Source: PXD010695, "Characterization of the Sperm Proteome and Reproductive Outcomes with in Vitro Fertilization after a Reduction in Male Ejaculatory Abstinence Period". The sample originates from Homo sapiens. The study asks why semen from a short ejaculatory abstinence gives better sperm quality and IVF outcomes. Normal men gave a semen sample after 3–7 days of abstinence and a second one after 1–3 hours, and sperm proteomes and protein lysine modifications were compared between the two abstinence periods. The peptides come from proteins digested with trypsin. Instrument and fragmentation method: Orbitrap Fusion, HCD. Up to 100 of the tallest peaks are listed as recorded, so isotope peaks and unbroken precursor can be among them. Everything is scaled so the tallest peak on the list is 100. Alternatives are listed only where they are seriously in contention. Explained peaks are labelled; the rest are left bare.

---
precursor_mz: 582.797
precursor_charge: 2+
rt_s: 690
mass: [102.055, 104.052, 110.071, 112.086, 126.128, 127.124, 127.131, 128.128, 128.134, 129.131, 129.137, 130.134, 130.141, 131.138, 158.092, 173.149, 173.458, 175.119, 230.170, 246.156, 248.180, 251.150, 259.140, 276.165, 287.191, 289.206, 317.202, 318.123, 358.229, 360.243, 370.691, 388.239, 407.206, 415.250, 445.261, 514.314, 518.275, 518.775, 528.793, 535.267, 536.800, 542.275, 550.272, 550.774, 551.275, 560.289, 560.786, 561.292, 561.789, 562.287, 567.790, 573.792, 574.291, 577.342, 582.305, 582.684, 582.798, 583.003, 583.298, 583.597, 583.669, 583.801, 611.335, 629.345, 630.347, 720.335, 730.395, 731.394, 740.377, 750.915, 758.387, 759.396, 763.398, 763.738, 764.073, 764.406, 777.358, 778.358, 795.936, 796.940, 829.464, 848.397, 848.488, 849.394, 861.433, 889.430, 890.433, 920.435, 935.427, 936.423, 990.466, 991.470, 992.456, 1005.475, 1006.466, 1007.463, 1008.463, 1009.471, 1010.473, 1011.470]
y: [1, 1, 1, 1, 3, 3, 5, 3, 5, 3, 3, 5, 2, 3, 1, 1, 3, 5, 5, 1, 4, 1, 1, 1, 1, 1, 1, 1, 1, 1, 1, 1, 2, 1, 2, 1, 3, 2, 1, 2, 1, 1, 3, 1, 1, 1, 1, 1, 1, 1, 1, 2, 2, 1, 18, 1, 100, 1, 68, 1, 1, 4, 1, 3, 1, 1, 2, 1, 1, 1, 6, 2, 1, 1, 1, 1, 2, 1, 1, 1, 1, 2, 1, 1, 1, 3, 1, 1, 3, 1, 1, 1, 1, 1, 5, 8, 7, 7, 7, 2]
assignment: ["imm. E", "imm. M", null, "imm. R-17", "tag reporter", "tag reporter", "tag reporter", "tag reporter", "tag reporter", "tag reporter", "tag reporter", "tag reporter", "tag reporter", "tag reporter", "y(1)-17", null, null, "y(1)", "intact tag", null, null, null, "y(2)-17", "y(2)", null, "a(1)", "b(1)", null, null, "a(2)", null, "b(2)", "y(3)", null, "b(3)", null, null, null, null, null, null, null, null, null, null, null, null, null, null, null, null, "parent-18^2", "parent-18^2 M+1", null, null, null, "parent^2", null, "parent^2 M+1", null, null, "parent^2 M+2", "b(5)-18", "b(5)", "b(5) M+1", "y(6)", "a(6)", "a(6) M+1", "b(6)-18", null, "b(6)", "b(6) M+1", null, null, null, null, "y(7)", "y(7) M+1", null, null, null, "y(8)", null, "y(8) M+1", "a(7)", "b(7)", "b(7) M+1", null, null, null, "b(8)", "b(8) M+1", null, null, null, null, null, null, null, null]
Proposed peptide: [TMT6plex]-SAGPSEMTR
Confidence: 0.99
Alternatives: none found
Monoisotopic mass: 1163.5808 Da
Intensity explained: 72%
Cleavages seen: 7 of 8
From protein: Centrosome-associated protein ALMS1 (ALMS1, Q8TCU4)
Taxon: Homo sapiens
Measured neutral mass: 1163.579 Da